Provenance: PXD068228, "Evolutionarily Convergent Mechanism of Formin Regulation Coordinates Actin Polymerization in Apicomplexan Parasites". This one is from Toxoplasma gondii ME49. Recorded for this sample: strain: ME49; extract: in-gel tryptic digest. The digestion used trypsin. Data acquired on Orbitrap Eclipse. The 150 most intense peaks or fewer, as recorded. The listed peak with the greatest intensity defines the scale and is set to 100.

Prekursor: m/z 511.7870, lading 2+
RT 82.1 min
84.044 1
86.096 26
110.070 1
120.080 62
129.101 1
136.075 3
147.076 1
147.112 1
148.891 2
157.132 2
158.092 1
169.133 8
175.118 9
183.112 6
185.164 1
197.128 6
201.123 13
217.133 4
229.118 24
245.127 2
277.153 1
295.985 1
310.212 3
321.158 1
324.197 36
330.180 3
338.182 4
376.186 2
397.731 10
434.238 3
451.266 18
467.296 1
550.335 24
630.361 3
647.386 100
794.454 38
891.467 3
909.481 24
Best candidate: LDFPVLYR
Confidence in the match: 99%
Close rivals: none close
Elemental formula: C50H75N11O12
Precursor error: -0.2 ppm
Matched intensity: 95%
Bonds covered: 7 of 7
Protein: Eukaryotic translation initiation factor 2A (TGME49_258740, A0A125YPB8)
Position in protein: 445-452
Species: Toxoplasma gondii
Observed mass: 1021.559 Da
Residues whose order the peaks leave open: none
Peaks accounted for: 175.118: y1 +R; 338.182: y2 +Y; 451.266: y3 +L; 550.335: y4 +V; 647.386: y5 +P; 324.197: y5 2+; 794.454: y6 +F; 397.731: y6 2+; 909.481: y7 +D; 229.118: b2 +LD; 376.186: b3 +F; 158.092: y1-NH3; 321.158: y2-NH3; 434.238: y3-NH3; 630.361: y5-NH3; 891.467: y7-H2O; 201.123: a2; 169.133: internal PV-CO; 197.128: internal PV; 217.133: internal FP-CO; 245.127: internal FP; 277.153: internal LY; 310.212: internal PVL; 86.096: imm L/I; 120.080: imm F; 136.075: imm Y